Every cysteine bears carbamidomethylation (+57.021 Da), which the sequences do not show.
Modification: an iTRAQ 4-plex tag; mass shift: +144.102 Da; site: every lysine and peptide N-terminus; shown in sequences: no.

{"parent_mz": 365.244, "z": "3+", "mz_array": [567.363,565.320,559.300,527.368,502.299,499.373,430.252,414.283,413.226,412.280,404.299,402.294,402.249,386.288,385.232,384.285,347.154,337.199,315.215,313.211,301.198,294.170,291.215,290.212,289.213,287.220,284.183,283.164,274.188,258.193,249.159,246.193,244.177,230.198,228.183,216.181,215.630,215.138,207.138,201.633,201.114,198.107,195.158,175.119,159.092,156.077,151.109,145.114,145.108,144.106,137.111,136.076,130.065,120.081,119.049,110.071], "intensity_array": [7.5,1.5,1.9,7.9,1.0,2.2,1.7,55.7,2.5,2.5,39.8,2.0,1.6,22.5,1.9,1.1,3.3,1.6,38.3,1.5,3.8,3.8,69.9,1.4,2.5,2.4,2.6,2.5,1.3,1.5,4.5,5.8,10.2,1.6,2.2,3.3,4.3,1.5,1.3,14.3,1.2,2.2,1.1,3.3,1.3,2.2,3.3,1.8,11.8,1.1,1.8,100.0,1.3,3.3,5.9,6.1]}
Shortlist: {"VAVLYLK": "95%"}
PTMs: only the fixed ones
Molecular formula: C48[13C]6H92N10[15N]2O11
Calculated monoisotopic mass: 1092.7151 Da
Share of listed intensity explained: 77%
Backbone bonds with an ion: 6 of 6
Protein: Disintegrin and metalloproteinase domain-containing protein 28 (Adam28, Q9JLN6)
Location: 69-75
Species: Mus musculus
Precursor neutral mass: 1092.710 Da
Stretches of unproven order: none
Marked peaks: immonium Y (136.076); y1 (291.215); b3 (414.283); y2 (404.299); b2 (315.215); a3 (386.288); whole tag (145.108); b1 (244.177); b4 (527.368); y3 (567.363); a1 (216.181); y3^2 (284.183); a2 (287.220); a4 (499.373); y1-NH3 (274.188)

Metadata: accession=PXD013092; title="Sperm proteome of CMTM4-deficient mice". Taxon: Mus musculus. Sample conditions: material: sperm; itraq mix: Cmtm4 knockout and wild type. The enzyme used for digestion was trypsin. Instrument used: Q Exactive.